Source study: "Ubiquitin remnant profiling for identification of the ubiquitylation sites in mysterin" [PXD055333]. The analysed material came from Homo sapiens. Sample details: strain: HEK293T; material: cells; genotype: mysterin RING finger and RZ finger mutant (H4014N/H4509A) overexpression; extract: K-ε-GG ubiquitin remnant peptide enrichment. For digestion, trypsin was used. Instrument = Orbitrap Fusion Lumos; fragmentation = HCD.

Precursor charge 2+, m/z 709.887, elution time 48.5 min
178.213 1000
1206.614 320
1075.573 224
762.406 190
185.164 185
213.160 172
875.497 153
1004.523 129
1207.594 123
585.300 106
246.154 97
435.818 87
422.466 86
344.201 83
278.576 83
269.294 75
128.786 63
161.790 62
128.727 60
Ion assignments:
762.41 y6
875.50 y7
1004.52 y8
1075.57 y9
1206.61 y10
213.16 b2
344.20 b3
185.16 a2
Proposed peptides:
  VIMAELATK[GG]NSK (75%)
  VIMAELATKNSK[GG] (10%)
From protein: Nicotinamide/nicotinic acid mononucleotide adenylyltransferase 1 (NMNAT1, Q9HAN9); Protein positions: 67-78; Species: Homo sapiens